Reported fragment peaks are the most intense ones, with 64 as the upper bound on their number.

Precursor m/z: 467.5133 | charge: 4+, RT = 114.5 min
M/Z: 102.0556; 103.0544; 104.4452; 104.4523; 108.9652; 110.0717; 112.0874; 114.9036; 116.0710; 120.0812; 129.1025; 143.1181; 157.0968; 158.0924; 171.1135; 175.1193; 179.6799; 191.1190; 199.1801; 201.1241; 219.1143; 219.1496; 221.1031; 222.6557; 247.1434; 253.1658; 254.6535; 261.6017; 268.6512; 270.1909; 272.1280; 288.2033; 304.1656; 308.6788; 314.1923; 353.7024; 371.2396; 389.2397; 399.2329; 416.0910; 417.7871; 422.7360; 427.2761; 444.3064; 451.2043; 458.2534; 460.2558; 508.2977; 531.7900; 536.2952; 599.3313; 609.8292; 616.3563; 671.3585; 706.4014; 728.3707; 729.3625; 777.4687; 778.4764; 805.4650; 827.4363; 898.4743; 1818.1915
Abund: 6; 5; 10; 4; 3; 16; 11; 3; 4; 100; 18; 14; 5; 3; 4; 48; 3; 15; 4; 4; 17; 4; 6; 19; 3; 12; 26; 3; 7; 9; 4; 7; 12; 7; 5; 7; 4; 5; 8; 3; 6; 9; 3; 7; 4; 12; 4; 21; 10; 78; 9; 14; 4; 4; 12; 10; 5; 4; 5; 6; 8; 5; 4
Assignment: IREHIGVFAVEGDLRR - 0.99
Calculated mass: 1866.0224 Da
Precursor error: +0.9 ppm
Intensity explained: 82%
Cleavages seen: 11 of 15
Protein's organism: Bordetella bronchiseptica
Precursor neutral mass: 1866.024 Da
Order not shown by the fragments: I1-R2, V10-E11, G12-D13, L14-R15
Identified fragments: 102.0556 -> immonium E; 110.0717 -> immonium H; 112.0874 -> immonium R-NH3; 120.0812 -> immonium F; 129.1025 -> internal GV-CO; 143.1181 -> internal IG-CO; 157.0968 -> internal GV; 158.0924 -> y1-NH3+; 171.1135 -> internal IG; 175.1193 -> y1+; 191.1190 -> b3-H2O++; 219.1143 -> internal FA; 219.1496 -> internal VF-CO; 222.6557 -> y3++; 247.1434 -> internal VF; 253.1658 -> b2-NH3+; 268.6512 -> b4++; 270.1909 -> b2+; 304.1656 -> internal GVF; 308.6788 -> y5++; 314.1923 -> y2-NH3+; 353.7024 -> b6++; 371.2396 -> a3+; 399.2329 -> b3+; 422.7360 -> y7++; 427.2761 -> y3-NH3+; 444.3064 -> y3+; 458.2534 -> y8++; 508.2977 -> a4+; 531.7900 -> y9++; 536.2952 -> b4+; 599.3313 -> y5-NH3+; 609.8292 -> y11++; 616.3563 -> y5+; 706.4014 -> b6+; 728.3707 -> y6-NH3+; 777.4687 -> a7+; 805.4650 -> b7+; 827.4363 -> y7-NH3+; 898.4743 -> y8-NH3+

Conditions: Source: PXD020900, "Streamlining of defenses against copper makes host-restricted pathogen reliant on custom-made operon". The sample comes from Bordetella bronchiseptica. Recorded for this sample: material: cells; medium: Stainer-Scholte medium. The enzyme used for digestion was trypsin. MS instrument: Q Exactive.